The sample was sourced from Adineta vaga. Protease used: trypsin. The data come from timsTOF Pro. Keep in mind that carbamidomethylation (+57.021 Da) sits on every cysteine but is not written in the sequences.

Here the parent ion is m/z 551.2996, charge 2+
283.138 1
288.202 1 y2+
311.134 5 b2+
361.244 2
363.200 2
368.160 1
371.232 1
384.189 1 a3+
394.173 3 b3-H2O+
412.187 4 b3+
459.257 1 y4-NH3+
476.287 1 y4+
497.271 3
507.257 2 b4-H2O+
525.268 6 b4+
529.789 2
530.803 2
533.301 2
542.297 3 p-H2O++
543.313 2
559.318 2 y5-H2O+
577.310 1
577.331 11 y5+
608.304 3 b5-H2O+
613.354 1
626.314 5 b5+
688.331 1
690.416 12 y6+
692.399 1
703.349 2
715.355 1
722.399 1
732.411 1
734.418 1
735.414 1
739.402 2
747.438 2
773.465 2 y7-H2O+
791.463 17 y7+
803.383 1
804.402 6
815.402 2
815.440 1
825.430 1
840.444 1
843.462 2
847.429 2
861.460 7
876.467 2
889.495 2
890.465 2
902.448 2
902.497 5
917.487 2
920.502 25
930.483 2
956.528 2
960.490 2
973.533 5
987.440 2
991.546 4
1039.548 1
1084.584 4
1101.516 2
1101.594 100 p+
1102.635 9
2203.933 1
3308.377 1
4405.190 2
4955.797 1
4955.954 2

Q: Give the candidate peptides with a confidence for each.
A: FYTITSTLR [firm]